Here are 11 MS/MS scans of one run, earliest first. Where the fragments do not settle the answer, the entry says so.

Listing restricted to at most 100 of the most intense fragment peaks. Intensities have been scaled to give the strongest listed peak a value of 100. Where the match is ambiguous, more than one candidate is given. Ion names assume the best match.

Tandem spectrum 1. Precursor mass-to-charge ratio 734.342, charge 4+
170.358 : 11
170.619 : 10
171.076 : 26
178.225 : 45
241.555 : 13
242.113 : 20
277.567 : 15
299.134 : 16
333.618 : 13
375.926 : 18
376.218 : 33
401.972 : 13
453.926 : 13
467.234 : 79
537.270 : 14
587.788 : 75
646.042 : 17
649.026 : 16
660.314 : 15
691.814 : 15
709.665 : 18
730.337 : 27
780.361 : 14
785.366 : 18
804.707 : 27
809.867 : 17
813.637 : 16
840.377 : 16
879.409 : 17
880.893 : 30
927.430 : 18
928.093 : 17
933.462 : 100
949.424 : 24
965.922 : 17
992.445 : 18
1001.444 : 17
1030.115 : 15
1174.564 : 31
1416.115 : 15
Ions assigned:
y4: 376.22
y10: 933.46
y10(2+): 467.23
y13: 1174.56
y13(2+): 587.79
y18(2+): 809.87
y29(3+): 879.41
y31(3+): 927.43
b3: 242.11
b4: 299.13
b20(2+): 880.89
b22(2+): 965.92
b23(2+): 1001.44
b23-H2O(2+): 992.45
internal-GP[+15.9949]: 171.08
What it could be: {"GPSGP[+15.9949]QGP[+15.9949]GGPP[+15.9949]GPKGNSGEP[+15.9949]GAP[+15.9949]GSKGDTGAK": "long shot", "GPSGPQGP[+15.9949]GGPP[+15.9949]GP[+15.9949]KGNSGEP[+15.9949]GAP[+15.9949]GSKGDTGAK": "long shot", "GPSGPQGP[+15.9949]GGP[+15.9949]P[+15.9949]GPKGNSGEP[+15.9949]GAP[+15.9949]GSKGDTGAK": "long shot", "GP[+15.9949]SGPQGP[+15.9949]GGPP[+15.9949]GPKGNSGEP[+15.9949]GAP[+15.9949]GSKGDTGAK": "long shot"}
The doubt is over which residue is modified.

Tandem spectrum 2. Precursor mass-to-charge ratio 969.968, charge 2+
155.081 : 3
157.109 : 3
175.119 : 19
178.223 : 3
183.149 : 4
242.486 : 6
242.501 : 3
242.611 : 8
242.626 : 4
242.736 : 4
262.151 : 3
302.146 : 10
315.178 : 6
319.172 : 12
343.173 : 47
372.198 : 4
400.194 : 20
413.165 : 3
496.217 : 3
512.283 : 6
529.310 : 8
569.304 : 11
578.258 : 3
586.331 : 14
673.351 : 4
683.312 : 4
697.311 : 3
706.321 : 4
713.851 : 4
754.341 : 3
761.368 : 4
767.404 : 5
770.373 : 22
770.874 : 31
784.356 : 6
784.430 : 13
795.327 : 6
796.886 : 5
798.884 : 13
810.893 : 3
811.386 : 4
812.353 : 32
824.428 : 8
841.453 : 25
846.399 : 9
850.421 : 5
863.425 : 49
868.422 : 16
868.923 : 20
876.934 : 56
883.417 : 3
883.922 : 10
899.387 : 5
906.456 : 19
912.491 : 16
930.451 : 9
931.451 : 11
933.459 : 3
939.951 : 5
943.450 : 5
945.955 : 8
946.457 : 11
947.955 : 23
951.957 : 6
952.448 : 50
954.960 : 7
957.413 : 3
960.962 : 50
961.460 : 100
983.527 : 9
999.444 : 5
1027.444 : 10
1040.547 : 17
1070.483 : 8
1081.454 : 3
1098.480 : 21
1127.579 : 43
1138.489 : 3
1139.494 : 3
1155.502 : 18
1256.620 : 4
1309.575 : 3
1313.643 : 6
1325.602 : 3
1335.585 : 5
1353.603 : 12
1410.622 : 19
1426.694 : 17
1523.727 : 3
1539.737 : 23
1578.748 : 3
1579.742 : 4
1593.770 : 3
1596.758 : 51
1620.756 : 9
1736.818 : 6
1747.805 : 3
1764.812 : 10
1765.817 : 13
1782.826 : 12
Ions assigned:
y1: 175.12
y2: 262.15
y3: 319.17
y5: 529.31
y6: 586.33
y8: 784.43
y9: 841.45
y10: 912.49
y11: 983.53
y12: 1040.55
y13: 1127.58
y14: 1256.62
y15: 1313.64
y16: 1426.69
y16(2+): 713.85
y17: 1539.74
y17(2+): 770.37
y18: 1596.76
y18(2+): 798.88
y19(2+): 876.93
b3: 343.17
b4: 400.19
b7: 683.31
b8: 812.35
b9: 899.39
b11: 1027.44
b12: 1098.48
b13: 1155.50
b13(2+): 578.26
b15: 1353.60
b16: 1410.62
b17(2+): 754.34
b18: 1620.76
b20: 1764.81
y1-H2O: 157.11
y3-NH3: 302.15
y5-NH3: 512.28
y6-NH3: 569.30
y8-NH3: 767.40
y9-NH3: 824.43
y17-H2O(2+): 761.37
y18-H2O: 1578.75
y18-NH3: 1579.74
y19-NH3(2+): 868.42
b5-NH3: 496.22
b8-NH3: 795.33
b12-NH3: 1081.45
b15-H2O: 1335.59
a3: 315.18
a4: 372.20
a8: 784.36
a11: 999.44
a12: 1070.48
a15: 1325.60
a20: 1736.82
precursor-H2O(2+): 960.96
precursor-NH3(2+): 961.46
internal-GP: 155.08
internal-P[+15.9949]P[+15.9949]GE: 413.17
y17(2+) iso1: 770.87
y19-NH3(2+) iso1: 868.92
b20 iso1: 1765.82
What it could be: {"GERGP[+15.9949]P[+15.9949]GESGAAGPTGPIGSR": "very likely"}
Modifications: oxidation on P5 and oxidation on P6
Molecular formula: C78H127N27O31
Explained intensity: 74%
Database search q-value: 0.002
Organism: Homo sapiens

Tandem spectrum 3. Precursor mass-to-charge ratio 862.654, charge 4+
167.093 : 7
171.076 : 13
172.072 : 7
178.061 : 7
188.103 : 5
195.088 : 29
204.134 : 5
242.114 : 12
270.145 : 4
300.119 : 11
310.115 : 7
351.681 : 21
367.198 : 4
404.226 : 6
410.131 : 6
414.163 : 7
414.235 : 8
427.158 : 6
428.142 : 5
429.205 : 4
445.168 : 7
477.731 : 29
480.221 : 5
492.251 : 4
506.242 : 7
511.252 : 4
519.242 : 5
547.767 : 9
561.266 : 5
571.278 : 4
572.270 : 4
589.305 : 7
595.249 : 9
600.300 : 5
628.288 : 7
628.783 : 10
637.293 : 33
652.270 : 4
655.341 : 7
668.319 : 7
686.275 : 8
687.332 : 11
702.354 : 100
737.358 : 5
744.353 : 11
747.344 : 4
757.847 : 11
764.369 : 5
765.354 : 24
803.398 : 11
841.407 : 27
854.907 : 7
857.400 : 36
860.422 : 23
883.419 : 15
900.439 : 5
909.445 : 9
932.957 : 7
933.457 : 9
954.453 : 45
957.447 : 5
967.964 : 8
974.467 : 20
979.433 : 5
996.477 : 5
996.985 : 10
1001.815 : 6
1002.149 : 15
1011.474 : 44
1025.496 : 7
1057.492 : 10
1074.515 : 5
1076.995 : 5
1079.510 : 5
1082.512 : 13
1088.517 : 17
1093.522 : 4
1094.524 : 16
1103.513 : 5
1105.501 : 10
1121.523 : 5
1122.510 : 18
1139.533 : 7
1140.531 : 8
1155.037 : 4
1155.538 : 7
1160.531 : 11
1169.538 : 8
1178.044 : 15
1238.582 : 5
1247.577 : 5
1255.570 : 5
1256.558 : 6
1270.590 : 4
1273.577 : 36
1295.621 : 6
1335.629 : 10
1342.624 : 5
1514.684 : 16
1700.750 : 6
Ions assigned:
y2: 204.13
y3(2+): 167.09
y5: 519.24
y7: 687.33
y8: 744.35
y9: 857.40
y9(2+): 429.21
y10: 954.45
y10(2+): 477.73
y11: 1011.47
y11(2+): 506.24
y12: 1139.53
y14: 1295.62
y33(3+): 1001.82
b2: 172.07
b5: 445.17
b8: 686.28
b24(2+): 1077.00
b25(2+): 1105.50
b26(2+): 1155.04
b28(2+): 1247.58
y6-H2O: 572.27
y12-H2O: 1121.52
y12-NH3: 1122.51
y12-H2O(2+): 561.27
y24-NH3(2+): 1094.52
b5-H2O: 427.16
b5-NH3: 428.14
internal-P[+15.9949]GA: 242.11
internal-GEP[+15.9949]: 300.12
internal-P[+15.9949]GPV: 367.20
y33(3+) iso1: 1002.15
y12 iso1: 1140.53
b26(2+) iso1: 1155.54
What it could be: {"GNSGEP[+15.9949]GAP[+15.9949]GSKGDTGAKGEP[+15.9949]GPVGVQGPP[+15.9949]GPAGEEGK": "long shot"}

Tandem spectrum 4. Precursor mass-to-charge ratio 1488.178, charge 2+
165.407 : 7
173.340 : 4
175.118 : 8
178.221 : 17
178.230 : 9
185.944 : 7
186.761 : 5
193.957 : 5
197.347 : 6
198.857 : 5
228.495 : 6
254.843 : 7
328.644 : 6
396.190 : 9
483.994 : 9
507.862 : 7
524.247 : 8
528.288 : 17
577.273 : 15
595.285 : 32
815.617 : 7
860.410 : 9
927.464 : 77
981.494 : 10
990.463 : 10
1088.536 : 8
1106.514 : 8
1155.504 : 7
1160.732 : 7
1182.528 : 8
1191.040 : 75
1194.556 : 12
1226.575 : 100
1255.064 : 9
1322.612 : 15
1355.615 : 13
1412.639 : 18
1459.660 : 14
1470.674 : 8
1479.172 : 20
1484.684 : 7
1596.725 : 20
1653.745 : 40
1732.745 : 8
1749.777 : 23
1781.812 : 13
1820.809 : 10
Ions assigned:
y1: 175.12
y6: 528.29
y10: 927.46
y13: 1226.58
y14: 1355.62
y15: 1412.64
y17: 1596.73
y18: 1653.75
y19: 1781.81
y25(2+): 1191.04
y27(2+): 1255.06
y32(2+): 1459.66
b5: 396.19
b7: 524.25
b8: 595.29
b12: 990.46
b14: 1194.56
b15: 1322.61
b20: 1749.78
y25-NH3(2+): 1182.53
b8-H2O: 577.27
b20-NH3: 1732.75
precursor-H2O(2+): 1479.17
What it could be: {"GPP[+15.9949]GAAGAP[+15.9949]GPQGFQGP[+15.9949]AGEP[+15.9949]GEP[+15.9949]GQTGPAGAR": "long shot"}

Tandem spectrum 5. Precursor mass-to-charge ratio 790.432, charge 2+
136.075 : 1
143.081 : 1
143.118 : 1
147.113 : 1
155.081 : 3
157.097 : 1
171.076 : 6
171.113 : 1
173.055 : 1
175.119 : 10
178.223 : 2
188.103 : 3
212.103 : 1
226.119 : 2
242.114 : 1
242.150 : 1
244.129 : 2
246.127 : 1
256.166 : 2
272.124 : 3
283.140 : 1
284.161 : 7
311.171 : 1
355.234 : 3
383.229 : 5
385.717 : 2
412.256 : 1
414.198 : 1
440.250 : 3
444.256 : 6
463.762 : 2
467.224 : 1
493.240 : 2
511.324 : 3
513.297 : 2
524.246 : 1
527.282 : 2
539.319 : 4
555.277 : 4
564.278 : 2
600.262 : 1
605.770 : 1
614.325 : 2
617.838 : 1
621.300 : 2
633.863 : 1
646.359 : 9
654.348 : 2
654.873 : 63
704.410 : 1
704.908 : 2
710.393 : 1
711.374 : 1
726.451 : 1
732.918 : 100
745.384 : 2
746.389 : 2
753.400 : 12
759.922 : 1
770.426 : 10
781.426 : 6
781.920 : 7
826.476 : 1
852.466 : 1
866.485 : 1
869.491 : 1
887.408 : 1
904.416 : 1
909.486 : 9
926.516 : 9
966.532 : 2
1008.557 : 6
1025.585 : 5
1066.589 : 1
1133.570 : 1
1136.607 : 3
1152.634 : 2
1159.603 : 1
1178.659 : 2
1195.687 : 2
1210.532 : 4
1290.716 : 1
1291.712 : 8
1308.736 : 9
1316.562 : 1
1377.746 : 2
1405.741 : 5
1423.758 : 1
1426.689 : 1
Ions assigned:
y1: 175.12
y4: 444.26
y7: 770.43
y8: 869.49
y9: 926.52
y9(2+): 463.76
y10: 1025.59
y10(2+): 513.30
y12: 1195.69
y13: 1308.74
y13(2+): 654.87
y14(2+): 704.41
y15(2+): 732.92
b2: 173.06
b3: 272.12
b6: 555.28
b7: 654.35
b8: 711.37
b12: 1136.61
b15: 1405.74
y7-NH3: 753.40
y8-NH3: 852.47
y9-NH3: 909.49
y10-NH3: 1008.56
y12-NH3: 1178.66
y13-NH3: 1291.71
y13-NH3(2+): 646.36
a3: 244.13
a6: 527.28
a15: 1377.75
precursor-H2O(2+): 781.43
precursor-NH3(2+): 781.92
internal-P[+15.9949]G-CO: 143.08
internal-GL-CO: 143.12
internal-GV: 157.10
internal-P[+15.9949]G: 171.08
internal-GL: 171.11
internal-VGV: 256.17
internal-P[+15.9949]GL: 284.16
internal-VP[+15.9949]GL: 383.23
internal-P[+15.9949]GLVG: 440.25
internal-P[+15.9949]GLVGV: 539.32
y14(2+) iso1: 704.91
What it could be: {"DGVP[+15.9949]GLVGVP[+15.9949]GRP[+15.9949]GVR": "likely"}

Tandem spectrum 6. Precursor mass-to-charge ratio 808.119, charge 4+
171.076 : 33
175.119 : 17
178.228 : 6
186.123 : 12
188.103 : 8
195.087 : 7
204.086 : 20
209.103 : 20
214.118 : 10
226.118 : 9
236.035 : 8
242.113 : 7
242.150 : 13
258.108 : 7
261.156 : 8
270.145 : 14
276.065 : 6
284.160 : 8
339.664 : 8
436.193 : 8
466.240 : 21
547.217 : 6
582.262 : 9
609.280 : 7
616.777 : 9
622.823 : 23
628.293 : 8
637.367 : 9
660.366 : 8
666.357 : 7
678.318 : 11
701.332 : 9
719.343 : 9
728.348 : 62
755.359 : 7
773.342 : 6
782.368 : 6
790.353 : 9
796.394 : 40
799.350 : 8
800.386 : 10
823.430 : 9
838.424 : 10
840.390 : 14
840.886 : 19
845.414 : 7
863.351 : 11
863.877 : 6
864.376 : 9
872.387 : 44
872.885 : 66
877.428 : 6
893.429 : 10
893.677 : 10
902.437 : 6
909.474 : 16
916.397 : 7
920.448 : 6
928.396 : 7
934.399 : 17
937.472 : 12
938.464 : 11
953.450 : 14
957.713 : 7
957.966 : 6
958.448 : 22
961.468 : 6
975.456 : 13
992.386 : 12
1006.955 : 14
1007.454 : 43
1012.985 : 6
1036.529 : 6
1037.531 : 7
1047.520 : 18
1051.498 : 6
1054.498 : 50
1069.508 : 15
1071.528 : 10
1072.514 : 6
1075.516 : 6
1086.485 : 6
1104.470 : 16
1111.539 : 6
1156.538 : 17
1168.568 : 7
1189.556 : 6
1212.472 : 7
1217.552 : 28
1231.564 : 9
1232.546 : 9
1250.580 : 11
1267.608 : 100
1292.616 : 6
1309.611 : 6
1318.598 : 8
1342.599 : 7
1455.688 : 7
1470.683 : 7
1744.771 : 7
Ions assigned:
y1: 175.12
y5: 660.37
y6: 823.43
y7: 937.47
y11(2+): 678.32
y18(2+): 1006.96
b2: 195.09
b5: 436.19
b9: 790.35
b11: 934.40
b13: 1104.47
b14: 1217.55
b14(2+): 609.28
y7-NH3: 920.45
y15-NH3(2+): 863.88
y19-H2O(2+): 1054.50
b11-H2O: 916.40
a14: 1189.56
internal-P[+15.9949]GA: 242.11
internal-GSP[+15.9949]: 258.11
internal-P[+15.9949]GV: 270.15
internal-P[+15.9949]GL: 284.16
y15-NH3(2+) iso1: 864.38
What it could be: {"GHP[+15.9949]GAP[+15.9949]GPSGSP[+15.9949]GLP[+15.9949]GVP[+15.9949]GSMGDM[+15.9949]VNYDEIKR": "long shot"}

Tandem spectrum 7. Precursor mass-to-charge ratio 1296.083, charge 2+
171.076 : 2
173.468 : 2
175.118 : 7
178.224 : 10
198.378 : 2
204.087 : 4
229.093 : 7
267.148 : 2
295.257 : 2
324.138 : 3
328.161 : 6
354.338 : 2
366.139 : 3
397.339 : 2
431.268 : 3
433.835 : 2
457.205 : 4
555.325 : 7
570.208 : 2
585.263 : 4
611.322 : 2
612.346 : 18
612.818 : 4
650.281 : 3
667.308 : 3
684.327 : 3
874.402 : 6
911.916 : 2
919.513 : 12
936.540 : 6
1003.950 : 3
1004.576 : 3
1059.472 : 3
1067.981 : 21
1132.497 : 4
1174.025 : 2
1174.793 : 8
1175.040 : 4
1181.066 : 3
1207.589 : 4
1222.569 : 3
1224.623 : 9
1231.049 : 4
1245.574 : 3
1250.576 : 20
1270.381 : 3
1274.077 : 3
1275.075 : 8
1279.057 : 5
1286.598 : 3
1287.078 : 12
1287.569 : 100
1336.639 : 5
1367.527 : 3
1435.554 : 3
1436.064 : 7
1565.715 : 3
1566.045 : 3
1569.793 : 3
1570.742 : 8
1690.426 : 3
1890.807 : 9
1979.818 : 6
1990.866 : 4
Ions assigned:
y1: 175.12
y5: 555.33
y6: 612.35
y9: 936.54
y11: 1224.62
y11(2+): 612.82
y15(2+): 874.40
y17(2+): 1003.95
y18(2+): 1067.98
y19(2+): 1132.50
b2: 229.09
b3: 328.16
b4: 457.21
b5: 585.26
b6: 684.33
b11: 1367.53
b16: 1979.82
y9-NH3: 919.51
y11-NH3: 1207.59
y12-NH3: 1336.64
y14-NH3: 1570.74
y16-NH3: 1890.81
y18-NH3(2+): 1059.47
b6-NH3: 667.31
precursor-H2O(2+): 1287.08
precursor-NH3(2+): 1287.57
internal-P[+15.9949]G: 171.08
What it could be: {"NNVEQVC[+57.0215]C[+57.0215]SFEC[+57.0215]QPARGPP[+15.9949]GLR": "likely"}

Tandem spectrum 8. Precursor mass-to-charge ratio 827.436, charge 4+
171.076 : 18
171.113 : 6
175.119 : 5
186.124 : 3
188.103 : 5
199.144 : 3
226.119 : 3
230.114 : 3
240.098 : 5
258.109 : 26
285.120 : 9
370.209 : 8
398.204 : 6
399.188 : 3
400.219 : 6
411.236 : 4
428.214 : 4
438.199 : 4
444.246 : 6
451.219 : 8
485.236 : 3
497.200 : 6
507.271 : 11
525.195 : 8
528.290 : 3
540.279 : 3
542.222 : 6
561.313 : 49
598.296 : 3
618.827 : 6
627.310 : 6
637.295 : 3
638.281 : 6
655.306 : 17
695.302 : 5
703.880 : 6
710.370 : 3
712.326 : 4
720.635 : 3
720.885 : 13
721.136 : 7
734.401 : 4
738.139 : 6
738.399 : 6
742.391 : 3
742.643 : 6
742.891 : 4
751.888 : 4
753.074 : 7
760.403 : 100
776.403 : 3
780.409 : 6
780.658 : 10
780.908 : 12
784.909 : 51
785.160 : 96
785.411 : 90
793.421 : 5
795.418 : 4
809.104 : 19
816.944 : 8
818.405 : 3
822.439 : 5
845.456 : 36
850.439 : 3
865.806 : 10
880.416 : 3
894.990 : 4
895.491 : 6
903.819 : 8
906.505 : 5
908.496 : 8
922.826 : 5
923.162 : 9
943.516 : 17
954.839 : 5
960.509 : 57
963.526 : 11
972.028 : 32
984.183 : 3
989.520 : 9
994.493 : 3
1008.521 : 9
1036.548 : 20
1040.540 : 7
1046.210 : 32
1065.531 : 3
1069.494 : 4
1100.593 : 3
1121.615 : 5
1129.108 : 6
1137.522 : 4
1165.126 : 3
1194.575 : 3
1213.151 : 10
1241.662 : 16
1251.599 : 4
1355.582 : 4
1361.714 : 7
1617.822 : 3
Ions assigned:
y1: 175.12
y6: 528.29
y10: 908.50
y12: 1121.62
y12(2+): 561.31
y13(2+): 618.83
y15(2+): 703.88
y16(2+): 760.40
y16(3+): 507.27
y17(2+): 816.94
y18(2+): 845.46
y19(2+): 894.99
y20(2+): 943.52
y21(2+): 972.03
y22(2+): 1036.55
y23(2+): 1100.59
y24(2+): 1129.11
y24(3+): 753.07
y26(2+): 1213.15
y26(3+): 809.10
y27(2+): 1241.66
y28(3+): 865.81
y29(3+): 903.82
y30(3+): 922.83
y31(3+): 960.51
y32(3+): 989.52
y33(3+): 1008.52
y34(3+): 1046.21
y34(4+): 784.91
b2: 171.11
b5: 428.21
b8: 712.33
b18: 1617.82
y16-NH3(2+): 751.89
b8-NH3: 695.30
a5: 400.22
internal-P[+15.9949]G: 171.08
internal-GK: 186.12
internal-GPA: 226.12
internal-P[+15.9949]GS-H2O: 240.10
internal-P[+15.9949]GS: 258.11
internal-P[+15.9949]GN: 285.12
internal-P[+15.9949]GNI: 398.20
internal-P[+15.9949]GID: 399.19
internal-PAGKEG: 540.28
internal-P[+15.9949]GSP[+15.9949]GN: 542.22
y34(4+) iso1: 785.16
y34(4+) iso2: 785.41
y19(2+) iso1: 895.49
y30(3+) iso1: 923.16
What it could be: {"GLP[+15.9949]GSP[+15.9949]GNIGPAGKEGPVGLP[+15.9949]GIDGRP[+15.9949]GPIGPAGAR": "likely", "GLP[+15.9949]GSP[+15.9949]GNIGPAGKEGPVGLP[+15.9949]GIDGRPGP[+15.9949]IGPAGAR": "long shot"}
The doubt is over which residue is modified.

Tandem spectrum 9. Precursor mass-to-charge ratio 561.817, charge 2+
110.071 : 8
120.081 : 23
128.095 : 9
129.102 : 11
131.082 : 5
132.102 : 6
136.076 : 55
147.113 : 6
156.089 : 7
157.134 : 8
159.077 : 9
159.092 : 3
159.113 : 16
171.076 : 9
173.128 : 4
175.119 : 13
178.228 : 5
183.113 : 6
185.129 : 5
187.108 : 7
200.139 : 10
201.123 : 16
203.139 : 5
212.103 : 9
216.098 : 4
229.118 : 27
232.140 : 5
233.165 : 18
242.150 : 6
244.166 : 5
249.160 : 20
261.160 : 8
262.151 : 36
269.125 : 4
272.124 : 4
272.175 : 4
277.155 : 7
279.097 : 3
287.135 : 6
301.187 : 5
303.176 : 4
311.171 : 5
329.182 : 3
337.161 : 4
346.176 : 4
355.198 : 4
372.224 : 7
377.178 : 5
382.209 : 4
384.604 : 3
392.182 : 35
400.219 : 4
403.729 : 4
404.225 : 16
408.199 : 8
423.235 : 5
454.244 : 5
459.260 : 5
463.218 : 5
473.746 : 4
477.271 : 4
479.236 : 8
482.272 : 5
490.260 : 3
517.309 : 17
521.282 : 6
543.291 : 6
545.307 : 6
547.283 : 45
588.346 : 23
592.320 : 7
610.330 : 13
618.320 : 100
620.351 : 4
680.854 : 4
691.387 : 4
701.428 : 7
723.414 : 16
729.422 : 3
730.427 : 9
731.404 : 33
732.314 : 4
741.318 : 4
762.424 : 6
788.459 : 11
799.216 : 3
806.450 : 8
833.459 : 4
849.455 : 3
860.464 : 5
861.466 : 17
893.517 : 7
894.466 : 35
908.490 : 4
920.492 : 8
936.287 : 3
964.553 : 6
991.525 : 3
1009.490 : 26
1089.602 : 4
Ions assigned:
y1: 132.10
y2: 203.14
y5: 482.27
y6(2+): 277.16
y7: 610.33
y8: 723.41
y10: 893.52
y11: 964.55
b2: 159.08
b4: 287.14
b5: 400.22
b10: 849.46
b11: 920.49
b12: 991.53
y2-H2O: 185.13
b3-H2O: 212.10
b4-H2O: 269.13
b5-H2O: 382.21
a2: 131.08
a5: 372.22
H immonium: 110.07
What it could be: {"ASAGLLGAHAAAI": "very likely"}
Modifications: none
Molecular formula: C49H83N15O15
Explained intensity: 13%
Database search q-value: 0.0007
Cleavage: one end was not made by the enzyme

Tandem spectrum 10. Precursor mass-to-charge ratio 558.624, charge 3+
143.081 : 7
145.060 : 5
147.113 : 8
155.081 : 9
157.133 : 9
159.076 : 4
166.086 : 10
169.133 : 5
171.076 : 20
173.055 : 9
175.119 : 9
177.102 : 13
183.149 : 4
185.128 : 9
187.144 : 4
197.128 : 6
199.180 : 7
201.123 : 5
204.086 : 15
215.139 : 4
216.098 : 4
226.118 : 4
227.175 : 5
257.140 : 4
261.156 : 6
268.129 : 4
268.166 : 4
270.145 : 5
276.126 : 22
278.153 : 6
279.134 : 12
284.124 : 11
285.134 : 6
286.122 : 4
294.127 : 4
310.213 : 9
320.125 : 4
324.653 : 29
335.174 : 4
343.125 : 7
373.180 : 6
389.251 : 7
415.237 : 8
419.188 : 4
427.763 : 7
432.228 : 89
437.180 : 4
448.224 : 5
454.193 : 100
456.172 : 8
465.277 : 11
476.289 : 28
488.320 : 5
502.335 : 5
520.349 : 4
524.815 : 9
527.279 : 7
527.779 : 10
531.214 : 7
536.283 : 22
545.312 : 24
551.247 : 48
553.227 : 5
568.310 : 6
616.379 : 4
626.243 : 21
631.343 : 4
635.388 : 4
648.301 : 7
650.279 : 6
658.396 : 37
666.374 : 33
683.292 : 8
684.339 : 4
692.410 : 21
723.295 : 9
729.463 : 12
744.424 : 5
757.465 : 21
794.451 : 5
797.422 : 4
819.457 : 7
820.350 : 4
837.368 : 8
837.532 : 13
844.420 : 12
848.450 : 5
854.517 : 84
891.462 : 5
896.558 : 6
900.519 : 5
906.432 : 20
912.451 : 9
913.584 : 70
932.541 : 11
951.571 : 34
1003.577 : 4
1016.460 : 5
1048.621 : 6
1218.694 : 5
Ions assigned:
y1: 147.11
y2: 278.15
y3: 335.17
y4: 432.23
y5: 545.31
y6: 658.40
y7: 757.47
y8: 854.52
y8(2+): 427.76
y9: 951.57
y9(2+): 476.29
y10: 1048.62
y10(2+): 524.82
y12: 1218.69
y13(2+): 666.37
b2: 173.06
b4: 343.13
b5: 456.17
b7: 626.24
b8: 723.30
b9: 820.35
b11: 1016.46
a2: 145.06
internal-P[+15.9949]GP: 268.13
internal-LPG: 268.17
internal-P[+15.9949]GP[+15.9949]: 284.12
internal-PGM: 286.12
internal-PVI: 310.21
internal-P[+15.9949]GP[+15.9949]P[+15.9949]G: 454.19
internal-PPVIL: 520.35
internal-P[+15.9949]GP[+15.9949]P[+15.9949]GP: 551.25
What it could be: {"GDP[+15.9949]GP[+15.9949]P[+15.9949]GPPPVILPGMK": "likely"}

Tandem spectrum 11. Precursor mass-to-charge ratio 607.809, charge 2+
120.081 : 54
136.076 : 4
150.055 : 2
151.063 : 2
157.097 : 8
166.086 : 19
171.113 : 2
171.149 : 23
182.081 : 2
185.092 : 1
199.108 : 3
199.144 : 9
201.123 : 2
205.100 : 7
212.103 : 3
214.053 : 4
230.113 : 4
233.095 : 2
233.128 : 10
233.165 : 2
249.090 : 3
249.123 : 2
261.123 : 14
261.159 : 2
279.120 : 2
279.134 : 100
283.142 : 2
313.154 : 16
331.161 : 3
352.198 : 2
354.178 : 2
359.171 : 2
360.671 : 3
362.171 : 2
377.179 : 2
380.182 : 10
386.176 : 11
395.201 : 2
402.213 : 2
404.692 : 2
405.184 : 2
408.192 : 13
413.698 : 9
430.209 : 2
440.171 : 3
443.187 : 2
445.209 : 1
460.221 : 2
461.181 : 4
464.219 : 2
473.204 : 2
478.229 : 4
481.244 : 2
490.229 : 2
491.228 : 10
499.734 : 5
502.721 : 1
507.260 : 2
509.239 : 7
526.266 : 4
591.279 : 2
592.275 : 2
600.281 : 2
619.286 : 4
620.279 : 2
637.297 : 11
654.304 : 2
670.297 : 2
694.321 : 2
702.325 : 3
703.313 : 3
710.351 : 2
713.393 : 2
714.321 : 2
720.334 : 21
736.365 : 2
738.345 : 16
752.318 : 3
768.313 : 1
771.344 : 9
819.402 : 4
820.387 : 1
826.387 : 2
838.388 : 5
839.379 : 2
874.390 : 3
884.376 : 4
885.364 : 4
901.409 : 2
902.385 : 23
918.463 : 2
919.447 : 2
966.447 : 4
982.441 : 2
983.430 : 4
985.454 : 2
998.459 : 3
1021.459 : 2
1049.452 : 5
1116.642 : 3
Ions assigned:
y1: 182.08
y2: 279.13
y3: 380.18
b2: 199.14
y2-H2O: 261.12
y3-H2O: 362.17
y4-H2O: 490.23
y5-H2O: 591.28
y6-H2O: 738.35
y7-H2O: 901.41
y7-NH3: 902.39
y8-H2O: 998.46
b8-H2O: 918.46
b8-NH3: 919.45
a2: 171.15
internal-TP-CO: 171.11
internal-TP: 199.11
internal-TQ-H2O: 212.10
internal-TQ: 230.11
internal-FT: 249.12
internal-TQT: 331.16
internal-PYF: 408.19
internal-FTQT: 478.23
internal-VPYF: 507.26
internal-PYFT: 509.24
internal-PYFTQ: 637.30
F immonium: 120.08
Y immonium: 136.08
What it could be: {"VVPYFTQTPY": "toss-up"}

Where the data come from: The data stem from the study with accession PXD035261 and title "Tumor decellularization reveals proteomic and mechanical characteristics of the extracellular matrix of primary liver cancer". Sample organism: Homo sapiens. The proteins had been digested by trypsin. Data were collected with HCD fragmentation on Orbitrap Fusion Lumos.